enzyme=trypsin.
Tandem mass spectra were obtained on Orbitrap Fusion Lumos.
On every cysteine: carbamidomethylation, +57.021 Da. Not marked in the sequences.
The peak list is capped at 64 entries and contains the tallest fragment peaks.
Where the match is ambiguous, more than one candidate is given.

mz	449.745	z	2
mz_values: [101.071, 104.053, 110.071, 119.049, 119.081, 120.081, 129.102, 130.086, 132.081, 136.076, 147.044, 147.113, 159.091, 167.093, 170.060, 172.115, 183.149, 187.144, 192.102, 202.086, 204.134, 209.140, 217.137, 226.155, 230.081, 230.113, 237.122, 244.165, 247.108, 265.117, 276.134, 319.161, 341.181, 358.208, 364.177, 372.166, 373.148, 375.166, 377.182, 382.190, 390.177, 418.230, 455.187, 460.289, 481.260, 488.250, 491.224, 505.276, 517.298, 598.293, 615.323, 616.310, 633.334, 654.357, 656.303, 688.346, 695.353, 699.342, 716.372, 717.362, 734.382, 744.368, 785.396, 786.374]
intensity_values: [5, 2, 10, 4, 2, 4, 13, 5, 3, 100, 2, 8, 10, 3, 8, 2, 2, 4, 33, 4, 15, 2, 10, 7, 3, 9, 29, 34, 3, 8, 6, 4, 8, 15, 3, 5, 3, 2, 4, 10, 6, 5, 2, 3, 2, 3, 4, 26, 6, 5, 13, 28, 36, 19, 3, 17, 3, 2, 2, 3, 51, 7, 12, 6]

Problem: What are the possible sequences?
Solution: MLHVVDGK [0.99]

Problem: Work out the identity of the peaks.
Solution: imm M at 104.053, imm H at 110.071, y1-18 at 129.102, y1-17 at 130.086, y1 at 147.113, y2 at 204.134, a2 at 217.137, y3 at 319.161, b3-18 at 364.177, b3 at 382.190, y4 at 418.230, b4 at 481.260, y5 at 517.298, y6 at 654.357, b6 at 695.353

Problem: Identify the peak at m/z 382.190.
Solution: Peak at m/z 382.190, assigned b3: the first 3 residues (MLH), charge 1+.

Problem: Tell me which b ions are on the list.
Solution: b3, b4 and b6.

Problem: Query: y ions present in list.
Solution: y1, y2, y3, y4, y5 and y6.

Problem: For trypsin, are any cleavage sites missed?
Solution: Count: 0.